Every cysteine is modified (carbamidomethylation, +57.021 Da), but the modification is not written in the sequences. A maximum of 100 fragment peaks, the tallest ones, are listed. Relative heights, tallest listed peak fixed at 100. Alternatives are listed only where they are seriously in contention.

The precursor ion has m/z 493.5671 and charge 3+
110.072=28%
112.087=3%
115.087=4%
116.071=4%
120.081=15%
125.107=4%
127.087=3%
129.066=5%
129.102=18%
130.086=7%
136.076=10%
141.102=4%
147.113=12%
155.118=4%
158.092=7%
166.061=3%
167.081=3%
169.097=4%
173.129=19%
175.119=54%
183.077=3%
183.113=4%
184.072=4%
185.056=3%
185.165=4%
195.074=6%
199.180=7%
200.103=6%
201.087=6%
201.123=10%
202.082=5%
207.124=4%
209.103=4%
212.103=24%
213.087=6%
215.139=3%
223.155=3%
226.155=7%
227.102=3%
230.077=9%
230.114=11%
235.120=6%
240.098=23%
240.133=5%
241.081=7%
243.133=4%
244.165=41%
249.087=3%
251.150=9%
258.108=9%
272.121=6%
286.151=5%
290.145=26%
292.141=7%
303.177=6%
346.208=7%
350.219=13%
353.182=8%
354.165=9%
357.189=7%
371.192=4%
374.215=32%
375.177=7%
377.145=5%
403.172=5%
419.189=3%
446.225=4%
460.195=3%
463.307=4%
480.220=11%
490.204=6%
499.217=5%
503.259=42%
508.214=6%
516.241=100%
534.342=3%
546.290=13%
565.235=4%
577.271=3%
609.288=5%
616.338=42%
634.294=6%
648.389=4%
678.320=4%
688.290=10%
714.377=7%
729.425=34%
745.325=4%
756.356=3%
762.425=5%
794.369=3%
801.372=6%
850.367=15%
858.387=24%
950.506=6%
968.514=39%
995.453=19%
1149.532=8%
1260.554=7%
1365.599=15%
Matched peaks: 175.119 = y(1) +R | 290.145 = y(2) +D | 419.189 = y(3) +E | 516.241 = y(4) +P | 688.290 = y(6) +GD | 801.372 = y(7) +L | 858.387 = y(8) +G | 995.453 = y(9) +H | 1149.532 = y(11) +GP | 1365.599 = y(13) +SE | 201.123 = b(2) +LS | 678.320 = b(7) | 158.092 = y(1)-NH3 | 499.217 = y(4)-NH3 | 1260.554 = y(12)-H2O | 183.113 = b(2)-H2O | 173.129 = a(2) | 292.141 = int(GPH) | 577.271 = int(PHGLGD) | 110.072 = Imm-H | 112.087 = Imm-R-NH3
ID: LSEGPHGLGDPEDR [99%]
Modifications: none
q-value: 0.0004
Protein: COX assembly mitochondrial protein (LOC118281831, A0A2H1VXG6)
Position in protein: 11-24
Order not shown by the fragments: G4-P5, G9-D10

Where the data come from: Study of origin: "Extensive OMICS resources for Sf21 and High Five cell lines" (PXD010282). The study's record names Spodoptera frugiperda and Trichoplusia ni. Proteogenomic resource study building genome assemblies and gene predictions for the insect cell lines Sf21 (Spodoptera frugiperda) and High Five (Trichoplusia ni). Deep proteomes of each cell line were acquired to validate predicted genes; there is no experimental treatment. Protein digestion was performed with trypsin. Charge deconvolution was applied to those fragments whose charge was readable.